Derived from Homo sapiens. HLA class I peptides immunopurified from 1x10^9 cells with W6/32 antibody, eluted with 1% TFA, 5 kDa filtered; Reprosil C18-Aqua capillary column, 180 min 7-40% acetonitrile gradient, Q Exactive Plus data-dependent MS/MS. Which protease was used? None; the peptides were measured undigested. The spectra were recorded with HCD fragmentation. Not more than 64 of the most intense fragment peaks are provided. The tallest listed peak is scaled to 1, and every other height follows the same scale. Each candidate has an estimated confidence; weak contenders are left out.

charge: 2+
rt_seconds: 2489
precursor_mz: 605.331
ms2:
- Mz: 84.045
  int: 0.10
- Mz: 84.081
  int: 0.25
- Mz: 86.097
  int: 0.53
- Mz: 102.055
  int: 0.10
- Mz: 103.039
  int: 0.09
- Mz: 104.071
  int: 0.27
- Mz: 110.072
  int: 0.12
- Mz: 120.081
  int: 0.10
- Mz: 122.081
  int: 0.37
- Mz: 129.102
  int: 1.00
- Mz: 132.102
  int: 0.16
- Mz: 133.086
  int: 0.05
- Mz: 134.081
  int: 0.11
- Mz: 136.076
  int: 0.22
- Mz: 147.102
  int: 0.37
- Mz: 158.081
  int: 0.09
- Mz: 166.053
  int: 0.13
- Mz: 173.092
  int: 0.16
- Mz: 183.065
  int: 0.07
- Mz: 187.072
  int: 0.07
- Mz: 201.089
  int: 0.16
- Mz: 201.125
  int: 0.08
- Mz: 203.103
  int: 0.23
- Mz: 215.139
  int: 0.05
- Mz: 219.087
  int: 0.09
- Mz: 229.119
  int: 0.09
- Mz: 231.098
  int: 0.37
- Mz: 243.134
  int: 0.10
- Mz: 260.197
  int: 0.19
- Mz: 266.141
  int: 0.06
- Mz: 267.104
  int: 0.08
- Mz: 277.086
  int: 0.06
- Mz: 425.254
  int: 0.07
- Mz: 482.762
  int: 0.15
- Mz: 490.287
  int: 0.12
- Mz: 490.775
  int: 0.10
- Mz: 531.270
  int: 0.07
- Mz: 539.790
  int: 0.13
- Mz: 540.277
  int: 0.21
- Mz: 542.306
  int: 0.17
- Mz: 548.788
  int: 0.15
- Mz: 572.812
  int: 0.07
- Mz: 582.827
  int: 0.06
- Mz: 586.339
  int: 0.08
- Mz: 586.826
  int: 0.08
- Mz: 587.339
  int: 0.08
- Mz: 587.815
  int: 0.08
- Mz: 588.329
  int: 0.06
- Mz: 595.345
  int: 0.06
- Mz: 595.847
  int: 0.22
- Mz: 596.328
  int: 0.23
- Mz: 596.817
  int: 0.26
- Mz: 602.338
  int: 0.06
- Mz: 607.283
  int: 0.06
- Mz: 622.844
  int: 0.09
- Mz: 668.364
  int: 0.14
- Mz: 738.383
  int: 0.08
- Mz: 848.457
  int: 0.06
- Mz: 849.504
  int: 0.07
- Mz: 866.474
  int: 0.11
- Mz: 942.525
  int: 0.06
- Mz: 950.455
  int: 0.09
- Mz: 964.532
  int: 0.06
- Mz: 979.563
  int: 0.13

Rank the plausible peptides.
TELKNNSYKL
Certainty: 0.90

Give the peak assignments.
84.045 imm. E-H2O; 84.081 imm. K-NH3; 86.097 imm. L/I; 102.055 imm. E; 132.102 y1; 136.076 imm. Y; 203.103 a2; 231.098 b2; 260.197 y2; 490.287 y8²⁺; 531.270 b9-NH3²⁺; 539.790 b9²⁺; 596.328 parent-H2O²⁺; 596.817 parent-NH3²⁺; 738.383 y6; 848.457 y7-H2O; 866.474 y7; 950.455 b8; 979.563 y8

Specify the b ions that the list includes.
b2, b8 and b9.

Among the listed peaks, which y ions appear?
y1, y2, y6, y7 and y8.

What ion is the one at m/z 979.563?
m/z 979.563 corresponds to y8, i.e. the last 8 residues (LKNNSYKL), charge 1+.

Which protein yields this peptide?
Eukaryotic translation initiation factor 3 subunit D (EIF3D, O15371), residues 423 to 432.